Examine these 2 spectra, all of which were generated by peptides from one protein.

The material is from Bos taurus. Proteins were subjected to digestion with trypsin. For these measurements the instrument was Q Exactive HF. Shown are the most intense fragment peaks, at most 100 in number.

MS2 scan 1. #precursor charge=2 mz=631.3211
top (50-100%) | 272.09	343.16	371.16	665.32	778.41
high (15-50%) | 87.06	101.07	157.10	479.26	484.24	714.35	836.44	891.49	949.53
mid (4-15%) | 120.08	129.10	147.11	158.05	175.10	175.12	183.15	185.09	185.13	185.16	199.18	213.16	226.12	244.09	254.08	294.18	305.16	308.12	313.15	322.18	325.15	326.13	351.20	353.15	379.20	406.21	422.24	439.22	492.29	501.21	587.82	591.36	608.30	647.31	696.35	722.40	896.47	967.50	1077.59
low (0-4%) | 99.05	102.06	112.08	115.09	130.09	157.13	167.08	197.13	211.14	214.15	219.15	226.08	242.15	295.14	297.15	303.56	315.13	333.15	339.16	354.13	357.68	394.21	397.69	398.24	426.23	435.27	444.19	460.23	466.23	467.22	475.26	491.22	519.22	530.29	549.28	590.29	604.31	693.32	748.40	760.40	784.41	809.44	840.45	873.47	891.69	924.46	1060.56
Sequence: [Formyl]-ENVLIGEGAGFK (90%)
Labelled peaks:
m/z 371.16: b3
m/z 272.09: b2
m/z 665.32: y7
m/z 343.16: a3
m/z 778.41: y8
m/z 891.49: y9
m/z 484.24: b4
m/z 479.26: y5
m/z 87.06: N immonium
m/z 351.20: y3
m/z 147.11: y1
m/z 254.08: b2-H2O
m/z 120.08: F immonium
m/z 158.05: b1
m/z 185.16: int. VL-CO
m/z 608.30: y6
m/z 213.16: int. VL
m/z 129.10: y1-H2O
m/z 244.09: a2
m/z 294.18: y2
m/z 353.15: b3-H2O
m/z 422.24: y4
m/z 647.31: y7-H2O
m/z 130.09: y1-NH3
m/z 467.22: b4-NH3
m/z 590.29: y6-H2O
m/z 102.06: E immonium
m/z 333.15: int. GAGF
m/z 354.13: b3-NH3
m/z 760.40: y8-H2O
m/z 466.23: b4-H2O
m/z 315.13: int. GEGA

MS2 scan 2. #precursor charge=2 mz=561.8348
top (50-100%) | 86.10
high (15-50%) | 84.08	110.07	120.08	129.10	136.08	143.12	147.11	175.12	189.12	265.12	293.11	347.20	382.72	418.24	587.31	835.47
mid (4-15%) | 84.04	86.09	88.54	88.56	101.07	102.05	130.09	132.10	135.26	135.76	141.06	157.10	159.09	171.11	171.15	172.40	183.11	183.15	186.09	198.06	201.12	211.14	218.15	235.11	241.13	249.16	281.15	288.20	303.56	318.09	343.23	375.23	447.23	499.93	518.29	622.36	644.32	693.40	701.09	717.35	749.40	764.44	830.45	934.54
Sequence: TRPPVAAAAVGL (99%)
Labelled peaks:
m/z 86.10: L/I immonium
m/z 835.47: b9
m/z 382.72: b8(2+)
m/z 347.20: b7(2+)
m/z 418.24: b9(2+)
m/z 189.12: y2
m/z 764.44: b8
m/z 132.10: y1
m/z 171.11: y2-H2O
m/z 693.40: b7
m/z 622.36: b6
m/z 241.13: b2-NH3
m/z 934.54: b10

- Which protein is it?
  Medium-chain specific acyl-CoA dehydrogenase, mitochondrial (ACADM, Q3SZB4).

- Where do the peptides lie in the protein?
  ENVLIGEGAGFK (260-271), TRPPVAAAAVGL (280-291).

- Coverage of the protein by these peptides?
  24 of 421 residues (6%).